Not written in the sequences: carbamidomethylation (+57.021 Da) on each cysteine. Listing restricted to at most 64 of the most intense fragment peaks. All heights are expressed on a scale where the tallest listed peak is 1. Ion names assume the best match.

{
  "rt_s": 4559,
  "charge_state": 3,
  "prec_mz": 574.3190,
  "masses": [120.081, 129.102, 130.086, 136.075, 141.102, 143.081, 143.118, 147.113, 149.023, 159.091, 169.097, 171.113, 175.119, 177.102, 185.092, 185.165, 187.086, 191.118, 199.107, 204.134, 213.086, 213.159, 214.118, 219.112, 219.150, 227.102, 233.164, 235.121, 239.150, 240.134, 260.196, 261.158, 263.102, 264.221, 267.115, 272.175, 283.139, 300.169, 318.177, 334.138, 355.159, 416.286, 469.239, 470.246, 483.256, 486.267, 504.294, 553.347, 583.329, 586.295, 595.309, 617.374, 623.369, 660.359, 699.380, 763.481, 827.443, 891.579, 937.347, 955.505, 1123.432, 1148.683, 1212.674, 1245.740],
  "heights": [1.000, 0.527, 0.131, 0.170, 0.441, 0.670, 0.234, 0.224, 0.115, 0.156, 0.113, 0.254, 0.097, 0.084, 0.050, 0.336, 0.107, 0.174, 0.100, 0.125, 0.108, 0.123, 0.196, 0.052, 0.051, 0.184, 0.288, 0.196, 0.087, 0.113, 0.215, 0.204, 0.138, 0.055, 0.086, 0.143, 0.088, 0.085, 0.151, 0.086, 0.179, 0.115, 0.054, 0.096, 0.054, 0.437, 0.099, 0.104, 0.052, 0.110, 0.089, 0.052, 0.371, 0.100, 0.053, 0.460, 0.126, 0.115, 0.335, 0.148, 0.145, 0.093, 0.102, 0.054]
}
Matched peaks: 147.113: y1, 260.196: y2, 416.286: y4, 553.347: y5, 763.481: y7, 891.579: y8, 1148.683: y10, 1245.740: y11, 623.369: y11^2, 143.081: b1, 214.118: b2, 129.102: y1-H2O, 130.086: y1-NH3, 334.138: internal AFD, 355.159: internal PEQ, 483.256: internal PEQK, 504.294: internal PLHGV, 617.374: internal PLHGVL, 120.081: Imm-F
Assignment: (carb)-VAFDPEQKPLHGVLK
ID confidence: 99%
Alternative assignments: none
Modified residues: carbamylation on the N-terminus; Formula: C79H125N21O22; Theoretical neutral mass: 1719.9308 Da; Share of listed intensity explained: 42%; Taxon: Homo sapiens; Order not shown by the fragments: F3-D4, E6-Q7, P9-L10, G12-V13

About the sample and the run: The sample was taken from Homo sapiens. The peptides come from proteins digested with trypsin. How were the ions fragmented? By HCD.